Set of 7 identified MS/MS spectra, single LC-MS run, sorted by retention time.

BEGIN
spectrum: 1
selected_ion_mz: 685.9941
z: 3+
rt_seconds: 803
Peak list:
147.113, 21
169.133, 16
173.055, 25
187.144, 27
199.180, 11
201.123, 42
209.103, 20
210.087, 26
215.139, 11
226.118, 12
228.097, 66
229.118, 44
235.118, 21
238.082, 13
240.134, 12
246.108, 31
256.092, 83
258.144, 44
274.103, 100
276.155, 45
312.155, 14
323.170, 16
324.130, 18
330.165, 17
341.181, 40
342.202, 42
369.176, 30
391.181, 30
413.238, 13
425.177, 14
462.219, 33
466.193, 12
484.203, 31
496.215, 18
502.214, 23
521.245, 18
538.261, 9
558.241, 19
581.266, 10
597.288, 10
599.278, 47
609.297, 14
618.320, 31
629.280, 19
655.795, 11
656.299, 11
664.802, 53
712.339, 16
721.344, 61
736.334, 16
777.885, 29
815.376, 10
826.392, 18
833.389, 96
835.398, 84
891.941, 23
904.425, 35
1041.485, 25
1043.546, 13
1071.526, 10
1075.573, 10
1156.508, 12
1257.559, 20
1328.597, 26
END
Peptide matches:
* DGTIDIIATDHAPHHADEK [high, 99%]
Annotated peaks:
147.113 y1
173.055 b2
187.144 int. TI-CO
201.123 int. ID-CO
209.103 int. HA
215.139 int. TI
229.118 int. ID
235.118 int. PH
246.108 a3
256.092 b3-H2O
258.144 y2-H2O
274.103 b3
276.155 y2
312.155 int. TID-H2O
324.130 int. DHA
330.165 int. TID
342.202 int. IDI
369.176 b4-H2O
391.181 y3
413.238 int. DIIA
425.177 int. ATDH
462.219 y4
484.203 b5-H2O
502.214 b5
521.245 y9++
558.241 int. PHHAD
581.266 y5-H2O
597.288 b6-H2O
599.278 y5
629.280 y11++
655.795 y12-H2O++
656.299 y12-H2O++ iso1
664.802 y12++
712.339 y13-H2O++
721.344 y13++
736.334 y6
777.885 y14++
815.376 y7-H2O
826.392 y15-H2O++
833.389 y7
835.398 y15++
891.941 y16++
904.425 y8
1041.485 y9
1156.508 y10
1257.559 y11
1328.597 y12

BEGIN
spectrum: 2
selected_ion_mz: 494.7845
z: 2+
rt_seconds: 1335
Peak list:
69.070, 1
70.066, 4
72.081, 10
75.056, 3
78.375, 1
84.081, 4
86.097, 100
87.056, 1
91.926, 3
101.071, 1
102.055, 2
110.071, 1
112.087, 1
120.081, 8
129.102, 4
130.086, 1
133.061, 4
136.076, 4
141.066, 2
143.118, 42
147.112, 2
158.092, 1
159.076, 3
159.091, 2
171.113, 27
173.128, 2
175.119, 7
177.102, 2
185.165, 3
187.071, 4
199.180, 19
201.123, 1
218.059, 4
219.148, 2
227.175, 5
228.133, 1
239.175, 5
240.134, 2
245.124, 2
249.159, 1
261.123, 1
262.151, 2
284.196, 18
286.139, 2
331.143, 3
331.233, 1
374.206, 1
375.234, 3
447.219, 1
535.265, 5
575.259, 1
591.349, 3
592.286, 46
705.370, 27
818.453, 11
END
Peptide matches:
* GILIGC[Carbamidomethyl]ISR [high, 99%]
Annotated peaks:
86.097 imm. L/I
112.087 imm. R-NH3
143.118 a2
158.092 y1-NH3
171.113 b2
173.128 int. IS-CO
175.119 y1
199.180 int. IL-CO
201.123 int. IS
218.059 int. GC[Carbamidomethyl]
227.175 int. IL
245.124 y2-NH3
262.151 y2
284.196 b3
331.143 int. IGC[Carbamidomethyl]
375.234 y3
535.265 y4
575.259 y5-NH3
592.286 y5
705.370 y6
818.453 y7

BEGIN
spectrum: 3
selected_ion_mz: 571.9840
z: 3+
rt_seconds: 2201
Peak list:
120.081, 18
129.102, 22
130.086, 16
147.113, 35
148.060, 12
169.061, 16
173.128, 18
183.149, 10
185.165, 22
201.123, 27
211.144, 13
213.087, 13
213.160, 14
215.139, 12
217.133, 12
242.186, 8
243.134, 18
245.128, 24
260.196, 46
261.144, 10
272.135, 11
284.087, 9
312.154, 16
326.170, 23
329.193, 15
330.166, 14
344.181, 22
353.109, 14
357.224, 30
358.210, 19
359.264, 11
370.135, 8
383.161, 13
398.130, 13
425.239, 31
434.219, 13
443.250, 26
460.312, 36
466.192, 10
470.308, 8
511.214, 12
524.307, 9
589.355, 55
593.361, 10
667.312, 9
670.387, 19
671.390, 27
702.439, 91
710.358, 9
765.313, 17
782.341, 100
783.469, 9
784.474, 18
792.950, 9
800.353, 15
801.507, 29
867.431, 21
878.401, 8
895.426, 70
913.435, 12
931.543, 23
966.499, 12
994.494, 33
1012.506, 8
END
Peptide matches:
* EGDNIRDIVIETVLK [high, 99%]
Annotated peaks:
129.102 y1-H2O
130.086 y1-NH3
147.113 y1
169.061 b2-H2O
173.128 int. TV-CO
185.165 int. IV-CO
201.123 int. TV
213.160 int. IV
215.139 int. IE-CO
242.186 y2-H2O
243.134 int. IE
260.196 y2
272.135 int. RD
284.087 b3-H2O
312.154 int. ETV-H2O
326.170 int. IET-H2O
330.166 int. ETV
344.181 int. IET
359.264 y3
398.130 b4-H2O
443.250 int. VIET
460.312 y4
511.214 b5-H2O
589.355 y5
593.361 y10++
667.312 b6-H2O
702.439 y6
782.341 b7-H2O
784.474 y7-NH3
792.950 y14++
800.353 b7
801.507 y7
895.426 b8-H2O
913.435 b8
994.494 b9-H2O
1012.506 b9

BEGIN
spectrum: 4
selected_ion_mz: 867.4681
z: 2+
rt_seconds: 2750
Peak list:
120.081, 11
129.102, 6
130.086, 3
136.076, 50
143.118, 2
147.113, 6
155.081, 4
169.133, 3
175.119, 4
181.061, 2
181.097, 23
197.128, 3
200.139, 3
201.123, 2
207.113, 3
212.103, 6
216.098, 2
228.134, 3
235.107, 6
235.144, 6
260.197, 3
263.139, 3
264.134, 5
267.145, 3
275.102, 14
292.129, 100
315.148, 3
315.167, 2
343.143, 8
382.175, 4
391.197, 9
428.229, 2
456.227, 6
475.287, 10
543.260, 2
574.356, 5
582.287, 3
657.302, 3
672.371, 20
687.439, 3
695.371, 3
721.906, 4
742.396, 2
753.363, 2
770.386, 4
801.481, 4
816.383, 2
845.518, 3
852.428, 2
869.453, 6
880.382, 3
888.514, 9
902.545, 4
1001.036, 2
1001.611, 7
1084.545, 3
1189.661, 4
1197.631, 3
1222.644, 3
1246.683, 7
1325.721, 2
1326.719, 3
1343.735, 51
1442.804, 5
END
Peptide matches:
* YQVPGGMLSNLVSQLK [high, 99%]
Annotated peaks:
129.102 y1-H2O
130.086 y1-NH3
136.076 imm. Y
147.113 y1
155.081 int. PG
169.133 int. VP-CO
197.128 int. VP
200.139 int. QV-CO
201.123 int. LS
212.103 int. PGG
216.098 int. SQ
228.134 int. QV
260.197 y2
264.134 a2
275.102 b2-NH3
292.129 b2
315.167 int. LSN
343.143 int. PGGM
391.197 b3
456.227 int. PGGML
475.287 y4
543.260 int. PGGMLS
574.356 y5
672.371 y13++
687.439 y6
721.906 y14++
801.481 y7
888.514 y8
1189.661 y11
1246.683 y12
1325.721 y13-H2O
1326.719 y13-NH3
1343.735 y13
1442.804 y14

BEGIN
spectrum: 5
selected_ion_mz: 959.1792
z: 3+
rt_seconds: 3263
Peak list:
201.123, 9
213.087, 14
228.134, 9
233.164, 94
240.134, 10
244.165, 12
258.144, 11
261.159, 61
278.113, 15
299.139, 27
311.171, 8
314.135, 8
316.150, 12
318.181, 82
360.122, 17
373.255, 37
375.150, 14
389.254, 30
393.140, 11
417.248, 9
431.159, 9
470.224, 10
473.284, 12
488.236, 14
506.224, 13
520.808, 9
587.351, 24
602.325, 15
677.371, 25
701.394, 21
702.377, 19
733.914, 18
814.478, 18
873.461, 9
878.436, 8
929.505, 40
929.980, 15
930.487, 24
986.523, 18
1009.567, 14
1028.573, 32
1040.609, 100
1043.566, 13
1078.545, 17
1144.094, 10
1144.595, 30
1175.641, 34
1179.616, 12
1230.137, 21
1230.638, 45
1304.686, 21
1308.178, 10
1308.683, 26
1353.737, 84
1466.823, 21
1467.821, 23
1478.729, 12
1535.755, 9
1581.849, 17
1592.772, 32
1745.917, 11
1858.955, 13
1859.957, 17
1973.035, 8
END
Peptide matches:
* FLGVTASDIINYDLPTDPLKDVDVVR [high, 99%]
Annotated peaks:
201.123 int. VT
213.087 int. DP
228.134 int. IN
233.164 a2
240.134 int. GVT-H2O
258.144 int. GVT
261.159 b2
278.113 int. NY
314.135 int. PTD
316.150 int. SDI
318.181 b3
373.255 y3
375.150 int. TASD
389.254 a4
393.140 int. NYD
417.248 b4
506.224 int. INYD
520.808 y9++
587.351 y5
677.371 y12++
702.377 y6
733.914 y13++
929.980 y16++
930.487 y16++ iso1
986.523 y17++
1040.609 y9
1144.094 y20++
1179.616 y21++
1230.137 y22++
1230.638 y22++ iso1
1308.178 y24++
1308.683 y24++ iso1
1353.737 y12
1466.823 y13
1467.821 y13 iso1
1581.849 y14
1858.955 y16
1859.957 y16 iso1

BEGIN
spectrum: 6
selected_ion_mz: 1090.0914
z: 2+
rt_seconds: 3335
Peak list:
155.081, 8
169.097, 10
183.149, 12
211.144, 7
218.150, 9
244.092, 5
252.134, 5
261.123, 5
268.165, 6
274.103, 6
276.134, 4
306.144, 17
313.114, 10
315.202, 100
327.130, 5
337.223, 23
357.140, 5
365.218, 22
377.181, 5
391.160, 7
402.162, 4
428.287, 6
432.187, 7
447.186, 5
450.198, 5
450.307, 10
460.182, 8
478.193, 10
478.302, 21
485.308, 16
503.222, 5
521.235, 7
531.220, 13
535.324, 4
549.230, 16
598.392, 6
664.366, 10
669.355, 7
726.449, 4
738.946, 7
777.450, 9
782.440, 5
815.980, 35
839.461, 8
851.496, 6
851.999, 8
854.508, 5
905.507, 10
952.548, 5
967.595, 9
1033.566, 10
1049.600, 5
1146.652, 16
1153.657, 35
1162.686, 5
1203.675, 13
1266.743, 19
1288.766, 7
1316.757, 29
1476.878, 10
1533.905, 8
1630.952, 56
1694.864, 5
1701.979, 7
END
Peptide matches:
* GDTGFAPGPILGELQQIGIPAK [high, 99%]
Annotated peaks:
155.081 int. PG
169.097 int. AP
183.149 int. PI-CO
211.144 int. PI
218.150 y2
252.134 int. PGP
268.165 int. GPI
274.103 b3
276.134 int. GFA
306.144 int. TGF
313.114 b4-H2O
315.202 y3
365.218 int. PGPI
377.181 int. TGFA
428.287 y4
450.198 a5
460.182 b5-H2O
478.193 b5
478.302 int. PGPIL
485.308 y5
521.235 a6
531.220 b6-H2O
535.324 int. PGPILG
549.230 b6
598.392 y6
726.449 y7
738.946 y14++
815.980 y16++
851.496 y17++
851.999 y17++ iso1
854.508 y8
967.595 y9
1153.657 y11
1266.743 y12
1476.878 y14
1533.905 y15
1630.952 y16
1694.864 b17
1701.979 y17

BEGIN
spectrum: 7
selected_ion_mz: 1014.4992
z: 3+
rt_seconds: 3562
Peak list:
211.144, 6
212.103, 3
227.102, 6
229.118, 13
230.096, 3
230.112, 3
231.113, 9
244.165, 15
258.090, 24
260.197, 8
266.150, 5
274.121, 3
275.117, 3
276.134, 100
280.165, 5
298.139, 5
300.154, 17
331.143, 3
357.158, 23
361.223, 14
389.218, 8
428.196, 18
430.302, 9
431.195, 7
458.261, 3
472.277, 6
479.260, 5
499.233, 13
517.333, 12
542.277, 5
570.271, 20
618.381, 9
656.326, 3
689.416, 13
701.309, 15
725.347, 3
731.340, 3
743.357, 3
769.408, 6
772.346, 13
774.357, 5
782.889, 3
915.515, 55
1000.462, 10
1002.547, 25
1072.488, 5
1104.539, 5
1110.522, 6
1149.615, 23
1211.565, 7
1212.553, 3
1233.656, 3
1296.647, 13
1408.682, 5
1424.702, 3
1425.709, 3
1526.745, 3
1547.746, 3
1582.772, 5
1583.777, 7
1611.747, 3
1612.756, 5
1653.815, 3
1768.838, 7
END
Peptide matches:
* GFAIPC[Carbamidomethyl]VAAAMALDAGTQM[Oxidation]FSPEATSGLIK [high, 99%]
Annotated peaks:
211.144 int. IP
212.103 int. TQ-H2O
227.102 int. PE
229.118 int. LD
230.096 int. PC[Carbamidomethyl]-CO
230.112 int. TQ
258.090 int. PC[Carbamidomethyl]
260.197 y2
274.121 int. AAM
276.134 b3
298.139 int. PEA
300.154 int. ALD
331.143 int. C[Carbamidomethyl]VA
357.158 int. PC[Carbamidomethyl]V
361.223 a4
389.218 b4
428.196 int. PC[Carbamidomethyl]VA
430.302 y4
431.195 int. MALD
458.261 y9++
499.233 int. PC[Carbamidomethyl]VAA
517.333 y5
570.271 int. PC[Carbamidomethyl]VAAA
618.381 y6
689.416 y7
782.889 y15-H2O++
915.515 y9
1002.547 y10
1104.539 y22-H2O++
1149.615 y11
1296.647 y12
1424.702 y13
1425.709 y13 iso1
1582.772 y15
1583.777 y15 iso1
1653.815 y16
1768.838 y17

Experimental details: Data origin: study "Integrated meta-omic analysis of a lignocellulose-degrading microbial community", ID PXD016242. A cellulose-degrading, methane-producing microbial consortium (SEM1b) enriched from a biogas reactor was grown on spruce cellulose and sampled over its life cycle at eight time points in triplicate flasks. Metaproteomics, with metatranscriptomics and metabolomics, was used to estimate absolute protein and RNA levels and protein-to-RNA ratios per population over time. Conditions of this sample: organism: SEM1b microbial consortium (Ruminiclostridium thermocellum, Coprothermobacter proteolyticus, Methanothermobacter thermautotrophicus and others); material: cells from culture; medium: spruce cellulose medium; time: 13 h. Digestion was done with trypsin. The instrument was Q Exactive, and the fragmentation method was HCD.